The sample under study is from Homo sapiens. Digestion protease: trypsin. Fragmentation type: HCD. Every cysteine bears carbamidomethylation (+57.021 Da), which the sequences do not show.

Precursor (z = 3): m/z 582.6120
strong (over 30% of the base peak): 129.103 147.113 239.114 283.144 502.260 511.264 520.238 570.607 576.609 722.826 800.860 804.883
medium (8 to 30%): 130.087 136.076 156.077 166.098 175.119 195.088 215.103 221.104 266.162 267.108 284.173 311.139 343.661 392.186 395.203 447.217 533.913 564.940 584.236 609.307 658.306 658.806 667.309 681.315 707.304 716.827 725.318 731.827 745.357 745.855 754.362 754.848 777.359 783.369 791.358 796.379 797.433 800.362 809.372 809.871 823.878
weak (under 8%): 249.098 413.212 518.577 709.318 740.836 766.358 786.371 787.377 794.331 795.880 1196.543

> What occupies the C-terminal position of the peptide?
K, lysine.

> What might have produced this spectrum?
HTEELDSHLRDEHK, very strong

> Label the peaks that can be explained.
y1-H2O at 129.103, y1-NH3 at 130.087, y1 at 147.113, b2-H2O at 221.104, b2 at 239.114, int. EH-H2O at 249.098, y2-H2O at 266.162, int. EH at 267.108, y2 at 284.173, y3-H2O at 395.203, y3 at 413.212, y8-H2O 2+ at 502.260, y8 2+ at 511.264, p-H2O 3+ at 576.609, b11-H2O 2+ at 658.306, b11-NH3 2+ at 658.806, b11 2+ at 667.309, y11-NH3 2+ at 681.315, b6-H2O at 707.304, b12-H2O 2+ at 722.826, b6 at 725.318, b12 2+ at 731.827, y12-H2O 2+ at 745.357, y12-NH3 2+ at 745.855, y12 2+ at 754.362, b13-H2O 2+ at 791.358, b7-H2O at 794.331, y13-H2O 2+ at 795.880, y13-NH3 2+ at 796.379, y6 at 797.433, b13 2+ at 800.362, b13 2+ 13C at 800.860, y13 2+ at 804.883